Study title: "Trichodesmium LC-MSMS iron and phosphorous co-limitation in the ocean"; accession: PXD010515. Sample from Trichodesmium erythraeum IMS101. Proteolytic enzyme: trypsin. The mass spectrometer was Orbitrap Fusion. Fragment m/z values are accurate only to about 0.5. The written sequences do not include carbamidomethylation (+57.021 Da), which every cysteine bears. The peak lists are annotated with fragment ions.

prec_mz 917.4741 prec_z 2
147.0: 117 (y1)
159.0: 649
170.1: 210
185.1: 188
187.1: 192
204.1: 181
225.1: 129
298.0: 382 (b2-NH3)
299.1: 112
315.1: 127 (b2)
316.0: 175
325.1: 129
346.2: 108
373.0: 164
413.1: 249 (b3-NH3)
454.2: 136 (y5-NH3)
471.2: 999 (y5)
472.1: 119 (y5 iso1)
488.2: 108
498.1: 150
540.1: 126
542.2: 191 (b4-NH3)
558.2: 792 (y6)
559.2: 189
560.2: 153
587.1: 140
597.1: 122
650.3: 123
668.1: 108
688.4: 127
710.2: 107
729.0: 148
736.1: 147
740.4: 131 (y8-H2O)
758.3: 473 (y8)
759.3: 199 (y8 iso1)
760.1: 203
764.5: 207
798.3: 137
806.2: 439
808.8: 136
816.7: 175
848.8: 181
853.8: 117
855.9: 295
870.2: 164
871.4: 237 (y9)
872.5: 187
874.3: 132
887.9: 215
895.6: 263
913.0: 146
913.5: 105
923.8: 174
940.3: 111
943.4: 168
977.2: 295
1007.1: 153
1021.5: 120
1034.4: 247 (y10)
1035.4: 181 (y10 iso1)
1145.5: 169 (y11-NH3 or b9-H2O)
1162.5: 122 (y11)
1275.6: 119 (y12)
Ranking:
1) WQDELQYLSISPGGLK (confidence 99%)
PTMs: none | Calculated mass: 1832.9309 Da | Matched intensity: 38% | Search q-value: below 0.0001 | Protein: Methyltransferase type 11 (Tery_0686, Q118F1) | Residues: 151-166 | Order not shown by the fragments: W1-Q2, D3-E4, S9-I10, P12-L15